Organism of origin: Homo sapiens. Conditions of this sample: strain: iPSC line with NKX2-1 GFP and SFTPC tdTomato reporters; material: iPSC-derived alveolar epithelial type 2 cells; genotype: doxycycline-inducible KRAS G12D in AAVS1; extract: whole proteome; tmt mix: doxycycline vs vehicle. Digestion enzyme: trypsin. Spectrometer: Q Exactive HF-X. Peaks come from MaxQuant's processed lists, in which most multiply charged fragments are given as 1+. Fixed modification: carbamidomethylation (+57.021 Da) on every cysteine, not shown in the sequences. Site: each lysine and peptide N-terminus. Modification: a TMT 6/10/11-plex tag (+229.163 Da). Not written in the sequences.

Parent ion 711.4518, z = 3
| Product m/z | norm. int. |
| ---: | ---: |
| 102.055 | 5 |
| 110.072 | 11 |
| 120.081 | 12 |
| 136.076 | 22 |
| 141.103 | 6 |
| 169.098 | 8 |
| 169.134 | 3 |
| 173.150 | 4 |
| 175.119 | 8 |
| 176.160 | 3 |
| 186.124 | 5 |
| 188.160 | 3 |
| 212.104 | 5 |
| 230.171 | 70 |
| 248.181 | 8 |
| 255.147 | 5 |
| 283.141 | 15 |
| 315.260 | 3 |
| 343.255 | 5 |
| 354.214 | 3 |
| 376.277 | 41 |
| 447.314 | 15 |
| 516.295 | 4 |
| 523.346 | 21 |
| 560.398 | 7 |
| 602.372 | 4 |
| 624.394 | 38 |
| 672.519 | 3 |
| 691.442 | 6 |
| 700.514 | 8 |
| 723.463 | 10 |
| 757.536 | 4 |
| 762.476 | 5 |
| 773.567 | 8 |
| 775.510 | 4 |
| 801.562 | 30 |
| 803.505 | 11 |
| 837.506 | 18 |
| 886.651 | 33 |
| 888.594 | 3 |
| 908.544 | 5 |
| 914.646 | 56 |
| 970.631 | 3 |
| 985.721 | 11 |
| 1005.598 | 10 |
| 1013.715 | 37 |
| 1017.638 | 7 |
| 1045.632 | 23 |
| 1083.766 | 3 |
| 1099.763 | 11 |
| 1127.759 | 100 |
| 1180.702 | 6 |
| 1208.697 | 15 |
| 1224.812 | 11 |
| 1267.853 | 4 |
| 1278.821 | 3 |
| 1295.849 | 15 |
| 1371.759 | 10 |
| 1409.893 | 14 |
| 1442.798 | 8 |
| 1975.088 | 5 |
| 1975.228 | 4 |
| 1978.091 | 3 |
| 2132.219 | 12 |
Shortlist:
* LKTLVNPANVTFK	99%
Modified residues: only the fixed ones | Monoisotopic mass: 2131.3337 Da | Error: -0.1 ppm | Bonds covered: 12 of 12 | Source protein: Acyl-protein thioesterase 1 (LYPLA1, O75608) | Residues: 189-201 | Organism: Homo sapiens | Residues whose order the peaks leave open: none
Interpreted peaks:
  376.277 y(1)
  523.346 y(2)
  624.394 y(3)
  723.463 y(4)
  837.506 y(5)
  908.544 y(6)
  1005.598 y(7)
  343.255 b(1)
  700.514 b(2)
  801.562 b(3)
  914.646 b(4)
  1013.715 b(5)
  1127.759 b(6)
  1224.812 b(7)
  1295.849 b(8)
  1409.893 b(9)
  1278.821 b(8)-NH3
  315.260 a(1)
  672.519 a(2)
  773.567 a(3)
  886.651 a(4)
  985.721 a(5)
  1099.763 a(6)
  1267.853 a(8)
  141.103 PA-CO internal
  169.098 PA internal
  212.104 NP internal
  283.141 NPA internal
  120.081 Imm-F
  230.171 intact tag